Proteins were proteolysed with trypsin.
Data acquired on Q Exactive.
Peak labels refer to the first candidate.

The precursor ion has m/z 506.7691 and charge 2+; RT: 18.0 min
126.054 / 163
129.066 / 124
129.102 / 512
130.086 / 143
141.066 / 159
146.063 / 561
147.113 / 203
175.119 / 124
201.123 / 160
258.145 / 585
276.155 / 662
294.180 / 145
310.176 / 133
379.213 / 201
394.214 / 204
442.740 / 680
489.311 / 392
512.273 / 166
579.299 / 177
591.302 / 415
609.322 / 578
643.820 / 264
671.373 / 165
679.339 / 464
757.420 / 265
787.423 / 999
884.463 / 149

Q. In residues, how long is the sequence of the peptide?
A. 10 amino acid residues.

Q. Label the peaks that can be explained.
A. 787.423 y_7, 442.740 y_8++, 276.155 y_2, 258.145 y_2-H2O, 609.322 internal PPVTVD, 129.102 y_1-H2O, 591.302 y_5, 394.214 y_7++, 147.113 y_1, 512.273 internal PVTVD, 201.123 internal VT, 884.463 y_8, 294.180 internal PPV, 130.086 y_1-NH3, 129.066 b_2

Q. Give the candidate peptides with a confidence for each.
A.
1) GAPPVTVDEK (confident)

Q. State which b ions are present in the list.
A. b2.

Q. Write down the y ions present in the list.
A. y1, y2, y5, y7 and y8.